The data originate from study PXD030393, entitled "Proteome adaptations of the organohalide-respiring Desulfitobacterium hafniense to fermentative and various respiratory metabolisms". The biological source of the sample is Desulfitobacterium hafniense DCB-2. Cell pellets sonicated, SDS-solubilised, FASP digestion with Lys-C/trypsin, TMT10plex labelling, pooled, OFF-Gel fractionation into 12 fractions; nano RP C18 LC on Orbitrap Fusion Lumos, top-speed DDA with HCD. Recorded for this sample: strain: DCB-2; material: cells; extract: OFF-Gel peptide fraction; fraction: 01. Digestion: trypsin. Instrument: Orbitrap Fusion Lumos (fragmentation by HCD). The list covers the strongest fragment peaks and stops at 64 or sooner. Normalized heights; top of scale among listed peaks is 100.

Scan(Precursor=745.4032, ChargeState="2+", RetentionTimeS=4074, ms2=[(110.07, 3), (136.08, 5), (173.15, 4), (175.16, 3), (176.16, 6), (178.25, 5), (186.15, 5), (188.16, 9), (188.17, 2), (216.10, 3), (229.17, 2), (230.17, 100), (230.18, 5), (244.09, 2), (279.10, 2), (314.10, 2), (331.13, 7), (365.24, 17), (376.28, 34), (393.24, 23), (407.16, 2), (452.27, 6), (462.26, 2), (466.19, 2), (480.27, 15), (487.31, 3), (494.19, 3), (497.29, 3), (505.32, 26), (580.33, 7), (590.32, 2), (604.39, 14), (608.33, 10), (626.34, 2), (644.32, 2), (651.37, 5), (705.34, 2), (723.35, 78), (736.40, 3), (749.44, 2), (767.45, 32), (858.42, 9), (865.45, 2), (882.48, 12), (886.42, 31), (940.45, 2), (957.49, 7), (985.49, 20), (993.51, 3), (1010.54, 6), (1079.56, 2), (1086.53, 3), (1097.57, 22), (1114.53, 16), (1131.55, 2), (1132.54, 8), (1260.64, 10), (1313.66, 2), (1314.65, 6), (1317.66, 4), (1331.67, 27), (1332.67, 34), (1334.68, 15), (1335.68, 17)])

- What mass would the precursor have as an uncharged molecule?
  1488.792 Da, calculated as (m/z − 1.00728) × 2.

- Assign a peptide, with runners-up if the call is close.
  (tmt)-YSQDYVEK(tmt) (0.99)

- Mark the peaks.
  {"imm Y": 136.08, "int. SQ": 216.10, "intact tag": 230.17, "int. QD": 244.09, "int. DY": 279.10, "int. SQD": 331.13, "a1": 365.24, "y1": 376.28, "b1": 393.24, "int. QDY": 407.16, "a2": 452.27, "b2-H2O": 462.26, "b2": 480.27, "y2-H2O": 487.31, "int. SQDY": 494.19, "y2": 505.32, "a3": 580.33, "b3-H2O": 590.32, "y3": 604.39, "b3": 608.33, "b4-H2O": 705.34, "b4": 723.35, "p-H2O 2+": 736.40, "y4-H2O": 749.44, "y4": 767.45, "a5": 858.42, "y5-NH3": 865.45, "y5": 882.48, "b5": 886.42, "a6": 957.49, "b6": 985.49, "y6-NH3": 993.51, "y6": 1010.54, "y7-H2O": 1079.56, "a7": 1086.53, "y7": 1097.57, "b7": 1114.53}

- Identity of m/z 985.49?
  m/z 985.49 corresponds to b6, i.e. the first 6 residues (YSQDYV), charge 1+.

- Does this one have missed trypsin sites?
  None were missed.

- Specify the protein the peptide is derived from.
  pyridoxal kinase (Dhaf_2653, B8FW67), residues 161 to 168.